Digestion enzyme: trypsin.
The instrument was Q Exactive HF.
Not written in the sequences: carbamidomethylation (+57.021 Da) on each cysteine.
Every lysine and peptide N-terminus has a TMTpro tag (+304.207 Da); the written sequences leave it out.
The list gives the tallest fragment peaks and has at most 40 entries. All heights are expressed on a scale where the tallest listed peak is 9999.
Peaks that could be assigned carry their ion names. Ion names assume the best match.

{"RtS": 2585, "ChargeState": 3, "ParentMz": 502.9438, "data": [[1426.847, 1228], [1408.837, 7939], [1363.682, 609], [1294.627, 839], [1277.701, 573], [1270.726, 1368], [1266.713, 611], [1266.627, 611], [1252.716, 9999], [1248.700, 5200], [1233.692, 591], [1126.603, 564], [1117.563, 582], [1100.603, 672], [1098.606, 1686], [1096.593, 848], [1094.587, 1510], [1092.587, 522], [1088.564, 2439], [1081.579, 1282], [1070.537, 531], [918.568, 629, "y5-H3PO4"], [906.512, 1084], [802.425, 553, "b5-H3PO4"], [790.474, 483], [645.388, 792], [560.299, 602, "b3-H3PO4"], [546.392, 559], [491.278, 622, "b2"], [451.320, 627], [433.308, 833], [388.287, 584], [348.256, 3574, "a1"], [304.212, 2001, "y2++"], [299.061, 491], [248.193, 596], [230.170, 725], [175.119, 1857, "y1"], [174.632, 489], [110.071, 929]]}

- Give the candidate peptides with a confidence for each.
  ADS[Phospho]IEKR
Chance of being right: 99%